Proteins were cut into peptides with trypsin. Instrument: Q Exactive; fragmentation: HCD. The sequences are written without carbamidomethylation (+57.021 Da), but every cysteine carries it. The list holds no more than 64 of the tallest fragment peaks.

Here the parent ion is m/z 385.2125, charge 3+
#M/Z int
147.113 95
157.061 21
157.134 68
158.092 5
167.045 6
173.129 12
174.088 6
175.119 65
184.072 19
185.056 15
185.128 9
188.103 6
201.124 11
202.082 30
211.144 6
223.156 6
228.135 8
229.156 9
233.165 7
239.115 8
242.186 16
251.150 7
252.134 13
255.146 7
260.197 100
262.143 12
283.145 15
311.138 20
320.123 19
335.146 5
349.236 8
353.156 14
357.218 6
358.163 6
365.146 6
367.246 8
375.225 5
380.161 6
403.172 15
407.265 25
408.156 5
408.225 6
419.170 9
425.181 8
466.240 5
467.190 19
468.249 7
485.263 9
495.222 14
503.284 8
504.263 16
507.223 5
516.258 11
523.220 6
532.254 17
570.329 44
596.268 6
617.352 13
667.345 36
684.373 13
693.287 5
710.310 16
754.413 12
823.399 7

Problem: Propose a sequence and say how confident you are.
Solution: ALNTHIEDLK
Probability: 0.99

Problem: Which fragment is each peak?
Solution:
147.113,y1 +K
260.197,y2 +L
375.225,y3 +D
504.263,y4 +E
617.352,y5 +I
754.413,y6 +H
185.128,b2 +AL
242.186,y2-H2O
357.218,y3-H2O
157.134,a2
335.146,int(NTH-H2O)
353.156,int(NTH)
358.163,int(IED)
466.240,int(LNTH)
495.222,int(HIED)